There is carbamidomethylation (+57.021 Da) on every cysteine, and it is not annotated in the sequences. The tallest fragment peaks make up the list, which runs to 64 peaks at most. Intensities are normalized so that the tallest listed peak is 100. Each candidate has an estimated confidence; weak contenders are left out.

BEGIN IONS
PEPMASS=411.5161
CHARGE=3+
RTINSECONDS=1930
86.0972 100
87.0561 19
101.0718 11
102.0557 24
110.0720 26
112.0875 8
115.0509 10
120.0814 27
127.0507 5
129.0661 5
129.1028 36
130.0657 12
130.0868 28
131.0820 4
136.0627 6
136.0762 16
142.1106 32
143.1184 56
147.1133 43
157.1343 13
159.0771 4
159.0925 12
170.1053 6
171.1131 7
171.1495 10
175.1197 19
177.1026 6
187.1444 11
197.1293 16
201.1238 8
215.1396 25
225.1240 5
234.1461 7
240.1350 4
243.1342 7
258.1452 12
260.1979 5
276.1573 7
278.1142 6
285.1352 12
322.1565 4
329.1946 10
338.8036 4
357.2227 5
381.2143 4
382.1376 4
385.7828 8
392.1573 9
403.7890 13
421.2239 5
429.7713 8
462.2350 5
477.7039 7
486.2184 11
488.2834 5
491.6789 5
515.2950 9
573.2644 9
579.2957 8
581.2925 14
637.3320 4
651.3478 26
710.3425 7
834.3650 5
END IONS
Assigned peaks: 147.1133 y1 +K | 276.1573 y2 +E | 462.2350 y3 +W | 834.3650 y6 +EDQ | 486.2184 y7 2+ +H | 115.0509 b2 +GG | 129.1028 y1-H2O | 130.0868 y1-NH3 | 258.1452 y2-H2O | 130.0657 y2-NH3 2+ | 573.2644 y4-NH3 | 477.7039 y7-NH3 2+ | 87.0561 a2 | 382.1376 int. HED | 101.0718 imm. Q | 102.0557 imm. E | 110.0720 imm. H | 120.0814 imm. F | 159.0925 imm. W
Candidate peptides:
* GGFHEDQWEK 99%
Mods: none | Formula: C55H73N15O18 | Theoretical neutral mass: 1231.5258 Da | Error: +0.5 ppm | Bond coverage: 6 of 9 | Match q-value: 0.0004 | Order not shown by the fragments: E5-Q7

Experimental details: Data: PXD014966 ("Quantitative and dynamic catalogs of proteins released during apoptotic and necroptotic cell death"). Source organism: Homo sapiens. Sample details: time: 7 h; method: label-free. Digestion: trypsin. Method used for fragmentation: HCD.